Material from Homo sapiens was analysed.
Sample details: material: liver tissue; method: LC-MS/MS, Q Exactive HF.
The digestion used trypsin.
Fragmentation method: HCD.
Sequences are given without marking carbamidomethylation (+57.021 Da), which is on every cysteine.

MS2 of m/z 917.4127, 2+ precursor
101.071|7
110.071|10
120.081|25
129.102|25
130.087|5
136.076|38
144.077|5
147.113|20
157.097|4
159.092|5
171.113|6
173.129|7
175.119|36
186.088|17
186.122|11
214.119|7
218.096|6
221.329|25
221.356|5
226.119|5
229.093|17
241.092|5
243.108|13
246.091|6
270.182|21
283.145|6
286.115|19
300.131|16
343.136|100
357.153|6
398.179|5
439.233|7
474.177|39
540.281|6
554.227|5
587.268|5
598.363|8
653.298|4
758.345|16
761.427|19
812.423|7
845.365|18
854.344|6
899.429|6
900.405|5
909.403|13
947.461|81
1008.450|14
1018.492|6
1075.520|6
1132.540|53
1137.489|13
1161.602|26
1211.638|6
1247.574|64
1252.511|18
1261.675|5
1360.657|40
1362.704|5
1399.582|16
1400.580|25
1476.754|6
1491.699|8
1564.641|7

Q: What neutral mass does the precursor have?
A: Computed: 1832.811 Da. Method: (m/z − 1.00728) × 2.

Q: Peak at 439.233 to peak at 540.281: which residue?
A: For a gap of 101.048, the match is threonine (T), with residue mass 101.048.

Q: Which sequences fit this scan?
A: [+43.0058]-GQNMLDGGAPFYTTYR [99%]

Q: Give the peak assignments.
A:
101.071,Q immonium
120.081,F immonium
136.076,Y immonium
175.119,y1
186.088,internal GGA
218.096,internal NM-CO
226.119,internal GAP
229.093,b2
243.108,internal QN
246.091,internal NM
343.136,b3
439.233,y3
474.177,b4
540.281,y4
587.268,b5
947.461,y7
1018.492,y8
1075.520,y9
1132.540,y10
1247.574,y11
1360.657,y12
1491.699,y13